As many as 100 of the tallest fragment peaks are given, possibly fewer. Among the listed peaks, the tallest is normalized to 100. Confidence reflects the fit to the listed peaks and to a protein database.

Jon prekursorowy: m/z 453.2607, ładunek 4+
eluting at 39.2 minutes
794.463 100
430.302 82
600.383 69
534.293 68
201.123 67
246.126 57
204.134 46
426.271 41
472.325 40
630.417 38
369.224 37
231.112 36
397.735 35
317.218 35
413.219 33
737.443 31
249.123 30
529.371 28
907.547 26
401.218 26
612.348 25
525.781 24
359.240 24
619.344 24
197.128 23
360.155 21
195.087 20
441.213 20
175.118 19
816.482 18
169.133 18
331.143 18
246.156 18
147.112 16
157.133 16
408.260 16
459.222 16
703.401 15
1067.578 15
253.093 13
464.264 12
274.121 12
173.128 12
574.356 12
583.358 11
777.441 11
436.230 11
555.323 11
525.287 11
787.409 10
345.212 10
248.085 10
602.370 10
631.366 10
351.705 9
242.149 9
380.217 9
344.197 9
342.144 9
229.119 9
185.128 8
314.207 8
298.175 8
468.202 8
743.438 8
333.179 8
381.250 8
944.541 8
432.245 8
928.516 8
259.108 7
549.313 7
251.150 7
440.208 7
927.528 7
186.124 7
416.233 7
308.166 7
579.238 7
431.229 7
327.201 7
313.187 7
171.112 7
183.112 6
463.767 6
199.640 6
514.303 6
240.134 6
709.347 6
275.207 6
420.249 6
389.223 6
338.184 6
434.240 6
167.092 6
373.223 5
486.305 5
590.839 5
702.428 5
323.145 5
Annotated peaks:
175.118 y1 +R
246.156 y2 +A
359.240 y3 +I
472.325 y4 +L
600.383 y5 +Q
737.443 y6 +H
369.224 y6^2
794.463 y7 +G
397.735 y7^2
907.547 y8 +L
1067.578 y9 +C(cam)
534.293 y9^2
590.839 y10^2 +I
619.344 y11^2 +G
327.201 b3 +KTP
426.271 b4 +V
743.438 b7 +FGI
583.358 y5-NH3
777.441 y7-NH3
389.223 y7-NH3^2
525.781 y9-NH3^2
408.260 b4-H2O
612.348 b6-H2O
298.175 internal TPV
323.145 internal GHQ
331.143 internal GIC(cam)
344.197 internal PVF
401.218 internal PVFG
436.230 internal LGHQ
468.202 internal C(cam)LGH
514.303 internal PVFGI
Rank 1: KTPVFGIC(cam)LGHQLIAR
Reliability: almost certain, 98%
Also possible: nothing close
Formula: C82H136N24O20S
Monoisotopic mass: 1809.0083 Da
Protein's organism: Saccharomyces cerevisiae
Measured neutral mass: 1809.014 Da
Stretches of unproven order: K1-P3

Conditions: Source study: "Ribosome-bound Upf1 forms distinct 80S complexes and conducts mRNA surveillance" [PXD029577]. The biological material was derived from Saccharomyces cerevisiae. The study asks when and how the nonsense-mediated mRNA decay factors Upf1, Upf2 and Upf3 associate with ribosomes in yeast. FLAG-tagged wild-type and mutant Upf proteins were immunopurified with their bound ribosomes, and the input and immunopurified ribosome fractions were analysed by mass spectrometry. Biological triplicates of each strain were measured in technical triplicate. Sample conditions: method: Orbitrap Fusion Lumos, C-terminal FLAG tag dataset. Proteins were cut into peptides with trypsin.